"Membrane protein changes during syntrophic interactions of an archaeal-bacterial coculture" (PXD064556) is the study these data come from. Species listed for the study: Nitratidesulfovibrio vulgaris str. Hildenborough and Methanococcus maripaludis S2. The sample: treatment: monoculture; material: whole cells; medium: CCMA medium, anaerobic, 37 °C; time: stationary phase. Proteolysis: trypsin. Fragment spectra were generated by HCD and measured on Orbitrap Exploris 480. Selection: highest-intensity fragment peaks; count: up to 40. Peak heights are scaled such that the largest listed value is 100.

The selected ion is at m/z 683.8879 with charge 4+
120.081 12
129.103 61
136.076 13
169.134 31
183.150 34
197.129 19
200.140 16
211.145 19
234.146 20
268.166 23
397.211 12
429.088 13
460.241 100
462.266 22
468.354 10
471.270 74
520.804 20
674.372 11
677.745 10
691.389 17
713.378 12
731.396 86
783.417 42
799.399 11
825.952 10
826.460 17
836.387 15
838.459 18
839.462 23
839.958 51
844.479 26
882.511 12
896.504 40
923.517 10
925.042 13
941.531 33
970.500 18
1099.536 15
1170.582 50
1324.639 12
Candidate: AKYVGLDAEETFKLLIPLGTIPESK
How sure: good, 90%
Other candidates: none
PTMs: none | Chemical formula: C127H206N28O38 | Calculated mass: 2731.5048 Da | Intensity explained: 67% | Cleavages seen: 10 of 24 | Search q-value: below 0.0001 | Protein match: A-type ATP synthase subunit C (atpC, Q6LYE9) | Observed mass: 2731.522 Da | Stretches of unproven order: A1-K2, Y3-F12, K13-L14, T20-I21, P22-E23, S24-K25
Explained peaks: 120.081 is immonium F, 129.103 is y1-H2O, 136.076 is immonium Y, 183.150 is int IP-CO, 200.140 is b2, 211.145 is int IP, 234.146 is y2, 268.166 is int PLG, 460.241 is y4, 468.354 is int KLLI, 471.270 is y9^2, 674.372 is y6, 713.378 is y7-H2O, 731.396 is y7, 783.417 is b14^2, 839.958 is b15^2, 844.479 is y8, 896.504 is b16^2, 923.517 is y9-H2O, 941.531 is y9, 1324.639 is b12